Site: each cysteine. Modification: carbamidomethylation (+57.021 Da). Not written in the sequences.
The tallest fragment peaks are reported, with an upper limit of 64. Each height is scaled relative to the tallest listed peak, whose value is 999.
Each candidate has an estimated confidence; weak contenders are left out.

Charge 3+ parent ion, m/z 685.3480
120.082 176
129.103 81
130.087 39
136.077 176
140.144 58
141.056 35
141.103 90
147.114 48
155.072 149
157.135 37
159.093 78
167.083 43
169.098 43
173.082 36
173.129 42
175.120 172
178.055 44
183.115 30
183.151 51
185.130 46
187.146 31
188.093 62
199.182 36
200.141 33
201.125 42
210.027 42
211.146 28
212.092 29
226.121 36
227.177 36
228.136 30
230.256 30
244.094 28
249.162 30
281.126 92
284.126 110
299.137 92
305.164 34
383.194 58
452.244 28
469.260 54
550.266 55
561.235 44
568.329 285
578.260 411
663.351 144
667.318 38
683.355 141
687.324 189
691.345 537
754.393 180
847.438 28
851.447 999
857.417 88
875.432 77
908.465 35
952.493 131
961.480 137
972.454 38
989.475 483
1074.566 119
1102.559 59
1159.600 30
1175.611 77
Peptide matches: {"REYEIPSNLTPADVFFR": "99%"}
Modifications: none
Error: -2.3 ppm
Share of listed intensity explained: 77%
Backbone bonds with an ion: 11 of 16
Organism: Homo sapiens
Order not fixed by the main ion series: R1-E4, P6-S7
Fragment annotation: y1 175.120, y3 469.260, y4 568.329, y5 683.355, y6 754.393, y7 851.447, y8 952.493, b4 578.260, b5 691.345, b7 875.432, b8 989.475, b9 1102.559, y2-17 305.164, b4-17 561.235, b7-18 857.417, b8-17 972.454, a4 550.266, a5 663.351, a7 847.438, a8 961.480, a9 1074.566, internal PA-28 141.103, internal PA 169.098, internal IP-28 183.151, internal NL-28 200.141, internal IP 211.146, internal NL 228.136, internal PSN-18 281.126, internal PAD 284.126, internal PSN 299.137, internal PADV 383.194, imm. F 120.082, imm. Y 136.077

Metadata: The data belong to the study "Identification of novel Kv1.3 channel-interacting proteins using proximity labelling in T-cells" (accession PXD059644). Species of origin: Homo sapiens. Sample conditions: strain: Jurkat clone E6-1; material: cells; medium: RPMI-1640 with 10% FBS. The protease used was trypsin. Recorded on Q Exactive. Processing: isotope clusters collapsed and converted to charge 1; other peaks left as measured.